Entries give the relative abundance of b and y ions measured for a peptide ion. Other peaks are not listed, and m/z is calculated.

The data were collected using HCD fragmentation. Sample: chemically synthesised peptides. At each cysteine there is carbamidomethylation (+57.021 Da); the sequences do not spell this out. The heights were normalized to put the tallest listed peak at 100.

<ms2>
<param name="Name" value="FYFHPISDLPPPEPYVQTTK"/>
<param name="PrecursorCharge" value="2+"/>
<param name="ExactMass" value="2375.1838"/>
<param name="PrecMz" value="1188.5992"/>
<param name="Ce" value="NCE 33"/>
<x>147.113 248.160 311.139 349.208 458.207 477.267 576.335 580.303 595.266 609.303 628.830 657.830 692.319 739.398 805.403 836.451 892.435 959.999 965.494 1007.462 1062.547 1120.546 1159.599 1217.599 1256.652 1314.652 1369.736 1484.763 1540.747 1571.795 1684.879 1781.932 1800.863 1899.932</x>
<intensity>5 7 16 11 4 13 10 1 40 2 2 3 5 2 10 47 2 1 3 36 19 45 47 10 100 1 11 2 11 5 1 14 2 1</intensity>
<label>"y1" "y2" "b2" "y3" "b3" "y4" "y5" "y10^2+" "b4" "b10^2+" "y11^2+" "b11^2+" "b5" "y6" "b6" "y7" "b7" "y17^2+" "y8" "b8" "y9" "b9" "y10" "b10" "y11" "b11" "y12" "y13" "b13" "y14" "y15" "y16" "b15" "b16"</label>
</ms2>

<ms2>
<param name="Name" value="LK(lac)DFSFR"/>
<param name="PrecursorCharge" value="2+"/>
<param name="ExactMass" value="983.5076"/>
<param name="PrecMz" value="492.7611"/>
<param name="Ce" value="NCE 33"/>
<x>175.119 314.207 322.187 409.219 429.234 436.219 556.288 671.315 871.431</x>
<intensity>23 7 4 9 4 4 43 100 52</intensity>
<label>"y1" "b2" "y2" "y3" "b3" "y6^2+" "y4" "y5" "y6"</label>
</ms2>

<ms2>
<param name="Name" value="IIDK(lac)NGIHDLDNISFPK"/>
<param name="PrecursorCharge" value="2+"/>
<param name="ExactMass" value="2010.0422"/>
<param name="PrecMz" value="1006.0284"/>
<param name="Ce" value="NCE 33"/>
<x>147.113 227.175 244.166 342.202 391.234 478.266 593.299 678.351 705.393 820.420 933.504 963.526 1048.531 1185.590 1306.664 1355.695</x>
<intensity>22 11 100 4 19 16 5 3 9 6 9 7 13 21 5 7</intensity>
<label>"y1" "b2" "y2" "b3" "y3" "y4" "y10^2+" "y12^2+" "y6" "y7" "y8" "b8" "y9" "y10" "b11" "y12"</label>
</ms2>

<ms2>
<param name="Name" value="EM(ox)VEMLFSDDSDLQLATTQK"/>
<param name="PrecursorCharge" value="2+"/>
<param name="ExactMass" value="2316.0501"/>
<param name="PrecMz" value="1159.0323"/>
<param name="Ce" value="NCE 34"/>
<x>147.113 275.171 277.085 376.154 376.219 477.267 548.304 636.237 661.388 711.341 789.446 902.531 1334.643 1421.675 1568.744</x>
<intensity>20 7 26 18 11 32 26 7 26 100 13 12 14 34 22</intensity>
<label>"y1" "y2" "b2" "b3" "y3" "y4" "y5" "b5" "y6" "y13^2+" "y7" "y8" "y12" "y13" "y14"</label>
</ms2>